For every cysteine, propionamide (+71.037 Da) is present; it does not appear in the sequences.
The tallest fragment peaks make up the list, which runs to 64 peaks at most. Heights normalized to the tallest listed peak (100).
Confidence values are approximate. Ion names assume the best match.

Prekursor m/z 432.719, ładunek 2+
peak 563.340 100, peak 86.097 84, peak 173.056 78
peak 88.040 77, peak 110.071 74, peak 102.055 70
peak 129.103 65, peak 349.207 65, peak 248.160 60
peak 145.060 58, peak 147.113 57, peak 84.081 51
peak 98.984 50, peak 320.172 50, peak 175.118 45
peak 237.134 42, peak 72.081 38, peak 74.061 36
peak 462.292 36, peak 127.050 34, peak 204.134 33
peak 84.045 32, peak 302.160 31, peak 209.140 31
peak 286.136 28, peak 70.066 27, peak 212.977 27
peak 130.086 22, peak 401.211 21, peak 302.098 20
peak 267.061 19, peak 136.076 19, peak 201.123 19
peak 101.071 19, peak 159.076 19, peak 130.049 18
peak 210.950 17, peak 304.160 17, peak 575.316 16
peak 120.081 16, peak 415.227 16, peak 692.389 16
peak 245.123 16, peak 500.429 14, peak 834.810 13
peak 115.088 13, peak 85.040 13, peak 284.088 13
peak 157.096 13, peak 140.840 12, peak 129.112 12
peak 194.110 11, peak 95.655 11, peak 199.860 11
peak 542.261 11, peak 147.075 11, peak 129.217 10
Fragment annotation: {"y1 +K": 147.113, "y2 +T": 248.160, "y3 +T": 349.207, "y4 +L": 462.292, "y5 +T": 563.340, "b2 +DG": 173.056, "b3 +E": 302.098, "y1-H2O": 129.103, "y1-NH3": 130.086, "b3-H2O": 284.088, "a1": 88.040, "a2": 145.060, "imm. T": 74.061, "imm. E-H2O": 84.045, "imm. K-NH3": 84.081, "imm. L/I": 86.097, "imm. E": 102.055}
Possible sequences:
1. DGETLTTK | confident
Modifications: none | Molecular formula: C35H61N9O16 | Intensity explained: 50% | Bonds covered: 6 of 7 | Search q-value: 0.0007 | Residues the ladder does not order: D1-G2

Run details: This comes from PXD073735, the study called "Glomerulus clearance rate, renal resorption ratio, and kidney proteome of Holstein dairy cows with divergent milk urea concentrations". The sample was taken from Bos taurus. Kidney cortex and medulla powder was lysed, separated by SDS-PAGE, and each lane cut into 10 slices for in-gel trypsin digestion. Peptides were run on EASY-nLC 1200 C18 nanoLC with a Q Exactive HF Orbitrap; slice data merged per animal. Experimental condition: strain: German Holstein; material: kidney cortex and medulla; medium: total mixed ration, 15% crude protein. The digesting enzyme was trypsin. Data acquired on Q Exactive HF.